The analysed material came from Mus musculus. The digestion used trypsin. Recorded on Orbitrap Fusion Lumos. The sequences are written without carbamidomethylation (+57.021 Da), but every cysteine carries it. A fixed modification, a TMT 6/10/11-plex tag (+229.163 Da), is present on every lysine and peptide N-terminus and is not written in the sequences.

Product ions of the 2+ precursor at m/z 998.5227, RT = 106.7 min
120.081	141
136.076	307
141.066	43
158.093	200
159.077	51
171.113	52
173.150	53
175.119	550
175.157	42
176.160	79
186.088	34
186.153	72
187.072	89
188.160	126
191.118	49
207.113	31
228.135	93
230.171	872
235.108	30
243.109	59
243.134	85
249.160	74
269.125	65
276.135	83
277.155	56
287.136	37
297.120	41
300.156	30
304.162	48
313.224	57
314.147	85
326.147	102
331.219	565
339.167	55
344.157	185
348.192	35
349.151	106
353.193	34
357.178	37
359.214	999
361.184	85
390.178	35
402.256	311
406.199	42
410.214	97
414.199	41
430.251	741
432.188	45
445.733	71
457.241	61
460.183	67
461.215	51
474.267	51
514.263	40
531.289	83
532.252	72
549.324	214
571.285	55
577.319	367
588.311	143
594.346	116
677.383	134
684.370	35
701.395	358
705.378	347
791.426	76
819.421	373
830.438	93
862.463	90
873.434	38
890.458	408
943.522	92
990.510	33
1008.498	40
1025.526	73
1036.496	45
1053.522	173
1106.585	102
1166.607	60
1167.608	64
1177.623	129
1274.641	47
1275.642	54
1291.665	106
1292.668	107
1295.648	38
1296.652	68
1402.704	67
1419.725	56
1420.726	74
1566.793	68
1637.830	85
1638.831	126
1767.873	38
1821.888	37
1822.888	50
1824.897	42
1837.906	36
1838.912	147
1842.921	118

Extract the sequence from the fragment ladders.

The uncharged mass of the precursor at m/z 998.5227 (2+) is 1995.031 Da.

y series, read from the C-terminus, starting from water plus a proton (19.018):
y1 175.119: +156.101 = R
y2 304.162: +129.043 = E
y3 361.184: +57.022 = G
y4 474.267: +113.083 = L/I
y5 531.289: +57.022 = G
y6 588.311: +57.022 = G
y7 701.395: +113.084 = L/I
y8 830.438: +129.043 = E
y9 943.522: +113.084 = L/I
y10 1106.585: +163.063 = Y
y11 1177.623: +71.038 = A
y12 1291.665: +114.042 = N
y13 1419.725: +128.060 = Q
y14 1566.793: +147.068 = F
y15 1637.830: +71.037 = A
From the final y ion to the full peptide (MH+): 358.21 = E with the terminal +229.16

b series from the N-terminal end, starting value H+ (1.007):
b1 359.214: +358.207 = E with the terminal +229.16
b2 430.251: +71.037 = A
b3 577.319: +147.068 = F
b4 705.378: +128.059 = Q
b5 819.421: +114.043 = N
b6 890.458: +71.037 = A
b7 1053.522: +163.064 = Y
b8 1166.607: +113.085 = L/I
b9 1295.648: +129.041 = E

The sequence assigned to this spectrum is EAFQNAYLELGGLGER, and its computed mass is 1995.026 Da. These steps cannot tell L from I.

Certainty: 99%
Marked peaks: 120.081 (immonium F) | 136.076 (immonium Y) | 158.093 (y1-NH3) | 159.077 (internal GE-CO) | 171.113 (internal LG) | 175.119 (y1) | 186.088 (internal NA) | 187.072 (internal GE) | 207.113 (internal AY-CO) | 228.135 (internal LGG) | 230.171 (tag ion) | 235.108 (internal AY) | 243.109 (internal QN) | 243.134 (internal LE) | 249.160 (internal YL-CO) | 276.135 (internal FQ) | 277.155 (internal YL) | 287.136 (y2-NH3) | 300.156 (internal ELG) | 304.162 (y2) | 314.147 (internal QNA) | 331.219 (a1) | 344.157 (y3-NH3) | 348.192 (internal AYL) | 349.151 (internal NAY) | 357.178 (internal ELGG) | 359.214 (b1) | 361.184 (y3) | 390.178 (internal FQN) | 402.256 (a2) | 406.199 (internal YLE) | 430.251 (b2) | 457.241 (y4-NH3) | 461.215 (internal AFQN) | 474.267 (y4) | 514.263 (y5-NH3) | 531.289 (y5) | 549.324 (a3) | 571.285 (y6-NH3) | 577.319 (b3) | 588.311 (y6) | 677.383 (a4) | 684.370 (y7-NH3) | 701.395 (y7) | 705.378 (b4) | 791.426 (a5) | 819.421 (b5) | 830.438 (y8) | 862.463 (a6) | 873.434 (b6-NH3) | 890.458 (b6) | 943.522 (y9) | 1025.526 (a7) | 1036.496 (b7-NH3) | 1053.522 (b7) | 1106.585 (y10) | 1166.607 (b8) | 1167.608 (b8 isotope) | 1177.623 (y11) | 1274.641 (y12-NH3) | 1275.642 (y12-NH3 isotope) | 1291.665 (y12) | 1292.668 (y12 isotope) | 1295.648 (b9) | 1402.704 (y13-NH3) | 1419.725 (y13) | 1420.726 (y13 isotope) | 1566.793 (y14) | 1637.830 (y15) | 1638.831 (y15 isotope)